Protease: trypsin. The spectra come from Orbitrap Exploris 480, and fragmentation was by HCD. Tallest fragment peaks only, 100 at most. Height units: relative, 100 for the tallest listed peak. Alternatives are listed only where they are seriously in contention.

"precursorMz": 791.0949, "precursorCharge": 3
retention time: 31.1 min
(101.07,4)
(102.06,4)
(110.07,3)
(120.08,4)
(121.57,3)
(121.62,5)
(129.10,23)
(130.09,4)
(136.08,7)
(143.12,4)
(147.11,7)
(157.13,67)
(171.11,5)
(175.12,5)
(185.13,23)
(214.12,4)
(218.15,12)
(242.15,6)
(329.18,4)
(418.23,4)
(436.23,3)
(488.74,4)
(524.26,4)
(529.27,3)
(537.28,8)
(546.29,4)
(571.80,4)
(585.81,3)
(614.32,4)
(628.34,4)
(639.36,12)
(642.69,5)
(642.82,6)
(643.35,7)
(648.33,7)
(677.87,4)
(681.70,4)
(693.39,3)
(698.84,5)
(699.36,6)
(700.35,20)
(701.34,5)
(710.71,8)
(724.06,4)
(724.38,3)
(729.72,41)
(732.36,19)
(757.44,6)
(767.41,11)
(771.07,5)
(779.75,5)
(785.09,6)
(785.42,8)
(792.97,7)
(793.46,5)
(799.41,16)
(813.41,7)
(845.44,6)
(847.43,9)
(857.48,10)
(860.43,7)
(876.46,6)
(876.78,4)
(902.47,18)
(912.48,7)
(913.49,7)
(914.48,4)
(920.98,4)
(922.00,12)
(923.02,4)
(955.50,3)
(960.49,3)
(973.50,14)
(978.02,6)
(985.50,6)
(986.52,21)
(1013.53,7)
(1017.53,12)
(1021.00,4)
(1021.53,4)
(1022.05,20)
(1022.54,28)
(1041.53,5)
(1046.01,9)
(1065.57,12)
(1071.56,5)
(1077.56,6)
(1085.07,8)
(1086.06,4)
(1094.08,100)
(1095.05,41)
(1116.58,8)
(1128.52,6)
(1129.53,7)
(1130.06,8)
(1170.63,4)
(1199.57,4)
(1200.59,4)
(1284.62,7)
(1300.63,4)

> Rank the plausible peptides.
1. AIGSAEEEAKRIVGIAQTEAEAK (99%)

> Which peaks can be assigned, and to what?
147.11 y1
218.15 y2
418.23 y4
648.33 y6
847.43 y8
960.49 y9
1017.53 y10
1116.58 y11
693.39 y13^2+
757.44 y14^2+
792.97 y15^2+
857.48 y16^2+
922.00 y17^2+
986.52 y18^2+
1022.05 y19^2+
1065.57 y20^2+
710.71 y20^3+
1094.08 y21^2+
729.72 y21^3+
767.41 y22^3+
185.13 b2
242.15 b3
329.18 b4
529.27 b6
571.80 b11^2+
628.34 b12^2+
677.87 b13^2+
1077.56 b21^2+
129.10 y1-18
130.09 y1-17
913.49 y17-17^2+
978.02 y18-17^2+
1013.53 y19-17^2+
1085.07 y21-18^2+
157.13 a2
785.09 p-18^3+
785.42 p-17^3+
101.07 immonium Q
102.06 immonium E
1022.54 y19^2+ 13C
Apparently also in the isolation window: GIKFQNGDPLTADDVVYTFNR, 3+, precursor 790.73. Ions: b2 171.11, y1 175.12, y3 436.23, y4 537.28, y5 700.35, y6 799.41, b8 860.43, y10 1199.57